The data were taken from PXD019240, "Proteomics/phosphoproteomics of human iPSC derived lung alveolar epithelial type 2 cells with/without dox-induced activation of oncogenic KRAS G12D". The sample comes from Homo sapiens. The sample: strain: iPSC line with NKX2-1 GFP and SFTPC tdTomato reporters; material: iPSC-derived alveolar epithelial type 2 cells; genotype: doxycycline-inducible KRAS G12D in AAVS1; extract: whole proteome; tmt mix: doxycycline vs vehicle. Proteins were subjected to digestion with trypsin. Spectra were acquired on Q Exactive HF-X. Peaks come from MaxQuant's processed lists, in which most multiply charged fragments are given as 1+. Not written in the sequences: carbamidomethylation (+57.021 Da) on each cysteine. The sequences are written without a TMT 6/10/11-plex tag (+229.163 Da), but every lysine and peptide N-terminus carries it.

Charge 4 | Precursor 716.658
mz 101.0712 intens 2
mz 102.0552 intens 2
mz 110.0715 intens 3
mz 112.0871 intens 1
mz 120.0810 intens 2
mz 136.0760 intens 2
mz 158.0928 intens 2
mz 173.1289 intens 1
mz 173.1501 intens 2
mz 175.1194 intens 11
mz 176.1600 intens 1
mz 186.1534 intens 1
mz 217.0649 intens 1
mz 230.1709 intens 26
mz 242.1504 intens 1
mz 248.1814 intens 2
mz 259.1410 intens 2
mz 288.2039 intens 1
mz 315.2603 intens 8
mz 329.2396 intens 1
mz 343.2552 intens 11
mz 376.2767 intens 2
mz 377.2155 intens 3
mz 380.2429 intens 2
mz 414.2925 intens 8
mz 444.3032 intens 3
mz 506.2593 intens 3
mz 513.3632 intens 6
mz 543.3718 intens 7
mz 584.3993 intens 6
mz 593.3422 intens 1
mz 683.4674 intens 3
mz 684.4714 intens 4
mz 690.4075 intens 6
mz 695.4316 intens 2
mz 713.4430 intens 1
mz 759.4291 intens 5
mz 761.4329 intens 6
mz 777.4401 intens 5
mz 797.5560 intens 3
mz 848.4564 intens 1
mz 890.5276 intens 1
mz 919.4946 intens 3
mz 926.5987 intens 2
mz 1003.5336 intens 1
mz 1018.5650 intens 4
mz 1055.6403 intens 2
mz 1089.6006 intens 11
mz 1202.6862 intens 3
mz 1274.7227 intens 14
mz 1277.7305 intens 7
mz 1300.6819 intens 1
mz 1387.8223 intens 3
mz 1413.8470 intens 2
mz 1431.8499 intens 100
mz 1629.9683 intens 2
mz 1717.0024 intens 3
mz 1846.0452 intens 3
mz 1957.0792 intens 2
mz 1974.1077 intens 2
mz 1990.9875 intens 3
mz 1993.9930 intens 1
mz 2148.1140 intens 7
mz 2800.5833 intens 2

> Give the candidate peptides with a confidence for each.
LTVM[Oxidation]SLQESGLKVNQPASFAIR (99%)

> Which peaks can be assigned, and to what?
imm Q = 101.0712; imm E = 102.0552; imm R-NH3 = 112.0871; imm F = 120.0810; y1-NH3 = 158.0928; y1 = 175.1194; whole tag = 230.1709; y2 = 288.2039; a1 = 315.2603; b1 = 343.2552; b2 = 444.3032; b3 = 543.3718; y5 = 593.3422; b4 = 690.4075; b5-CH4SO = 713.4430; b5-H2O = 759.4291; y7 = 761.4329; b5 = 777.4401; b6 = 890.5276; y9 = 1003.5336; y13 = 1629.9683; y14 = 1717.0024; y15 = 1846.0452; y16-NH3 = 1957.0792; y16 = 1974.1077

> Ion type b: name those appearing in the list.
b1, b2, b3, b4, b5 and b6.

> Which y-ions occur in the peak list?
y1, y2, y5, y7, y9, y13, y14, y15 and y16.

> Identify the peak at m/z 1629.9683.
At m/z 1629.9683: y13, corresponding to the last 13 residues (GLKVNQPASFAIR), charge 1+.